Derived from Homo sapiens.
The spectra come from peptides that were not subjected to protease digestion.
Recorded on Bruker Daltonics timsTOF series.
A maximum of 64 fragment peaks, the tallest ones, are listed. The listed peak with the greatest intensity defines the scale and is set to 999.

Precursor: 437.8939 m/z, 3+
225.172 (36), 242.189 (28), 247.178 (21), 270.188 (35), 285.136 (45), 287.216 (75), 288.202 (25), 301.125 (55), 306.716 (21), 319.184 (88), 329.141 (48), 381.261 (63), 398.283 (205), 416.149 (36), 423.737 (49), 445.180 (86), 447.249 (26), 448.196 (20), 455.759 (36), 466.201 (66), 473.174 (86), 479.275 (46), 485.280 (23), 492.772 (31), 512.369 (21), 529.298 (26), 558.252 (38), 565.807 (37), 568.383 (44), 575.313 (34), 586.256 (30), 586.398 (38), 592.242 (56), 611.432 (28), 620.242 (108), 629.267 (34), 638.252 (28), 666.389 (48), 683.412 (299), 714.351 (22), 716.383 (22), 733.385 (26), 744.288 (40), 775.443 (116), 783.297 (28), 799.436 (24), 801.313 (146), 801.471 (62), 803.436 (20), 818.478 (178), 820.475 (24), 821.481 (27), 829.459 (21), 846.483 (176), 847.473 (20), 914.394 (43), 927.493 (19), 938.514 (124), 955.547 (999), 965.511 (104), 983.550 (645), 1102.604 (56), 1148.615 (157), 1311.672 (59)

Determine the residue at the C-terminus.
Y = tyrosine.

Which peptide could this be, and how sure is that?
{"RIKLGDYHFY": "confident"}

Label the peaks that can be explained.
955.55 (a8) | 983.55 (b8) | 683.41 (b6) | 398.28 (b3) | 818.48 (a7) | 846.48 (b7) | 801.31 (y6) | 965.51 (b8-H2O) | 473.17 (internal GDYH) | 466.20 (y3) | 381.26 (b3-NH3) | 1311.67 (prec) | 301.13 (internal YH) | 423.74 (b7(2+)) | 329.14 (y2) | 666.39 (b6-NH3) | 285.14 (internal HF) | 568.38 (b5) | 914.39 (y7) | 744.29 (y5) | 565.81 (b9(2+)) | 416.15 (internal DYH) | 270.19 (b2) | 629.27 (y4) | 783.30 (y6-H2O) | 242.19 (a2) | 829.46 (b7-NH3) | 247.18 (b4-H2O(2+)) | 847.47 (b7 isotope) | 448.20 (y3-H2O)

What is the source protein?
Protein sel-1 homolog 1 (SEL1L, Q9UBV2), residues 630 to 639.

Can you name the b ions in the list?
b2, b3, b5, b6, b7, b8 and b9.

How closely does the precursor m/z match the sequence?
The error is -13.2 ppm, given a calculated m/z of 437.8997.